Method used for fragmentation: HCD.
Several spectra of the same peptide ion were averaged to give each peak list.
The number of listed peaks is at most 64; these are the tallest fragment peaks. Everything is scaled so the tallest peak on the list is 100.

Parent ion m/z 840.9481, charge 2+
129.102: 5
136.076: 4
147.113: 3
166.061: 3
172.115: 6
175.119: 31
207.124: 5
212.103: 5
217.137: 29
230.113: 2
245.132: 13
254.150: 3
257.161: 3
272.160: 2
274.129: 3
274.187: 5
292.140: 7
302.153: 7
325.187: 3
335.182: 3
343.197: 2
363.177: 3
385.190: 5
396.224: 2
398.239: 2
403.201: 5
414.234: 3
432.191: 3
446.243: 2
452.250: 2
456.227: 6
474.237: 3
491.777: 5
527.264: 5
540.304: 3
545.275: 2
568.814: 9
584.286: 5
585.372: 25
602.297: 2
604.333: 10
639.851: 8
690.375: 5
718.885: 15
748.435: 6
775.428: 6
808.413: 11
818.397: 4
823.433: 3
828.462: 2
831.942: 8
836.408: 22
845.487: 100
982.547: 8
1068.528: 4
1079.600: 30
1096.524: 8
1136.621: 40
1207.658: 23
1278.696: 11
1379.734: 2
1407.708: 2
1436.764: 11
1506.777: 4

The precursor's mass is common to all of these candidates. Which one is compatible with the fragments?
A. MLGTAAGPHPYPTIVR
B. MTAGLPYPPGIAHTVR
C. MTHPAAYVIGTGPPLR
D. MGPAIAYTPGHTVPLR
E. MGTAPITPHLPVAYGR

Option A: MLGTAAGPHPYPTIVR. Ion types: b and y; matched: 30 for A, 8 for B, 3 for C, 5 for D and 3 for E.

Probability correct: 0.99
Interpreted peaks: 136.08 (immonium Y); 175.12 (y1); 212.10 (internal GTA-H2O); 217.14 (a2); 230.11 (internal GTA); 245.13 (b2); 254.15 (internal LGT-H2O); 257.16 (y2-NH3); 272.16 (internal LGT); 274.19 (y2); 292.14 (internal GPH); 302.15 (b3); 343.20 (internal LGTA); 363.18 (internal AGPH); 385.19 (b4-H2O); 403.20 (b4); 446.24 (a5); 456.23 (b5-H2O); 474.24 (b5); 491.78 (y8++); 527.26 (b6-H2O); 540.30 (y9++); 545.28 (b6); 568.81 (y10++); 584.29 (b7-H2O); 585.37 (y5); 602.30 (b7); 604.33 (y11++); 639.85 (y12++); 690.38 (y13++); 718.89 (y14++); 748.44 (y6); 775.43 (y15++); 808.41 (a9); 818.40 (b9-H2O); 828.46 (y7-NH3); 831.94 (precursor-H2O++); 836.41 (b9); 845.49 (y7); 982.55 (y8); 1068.53 (a11); 1079.60 (y9); 1096.52 (b11); 1136.62 (y10); 1207.66 (y11); 1278.70 (y12); 1379.73 (y13); 1407.71 (b14); 1436.76 (y14); 1506.78 (b15)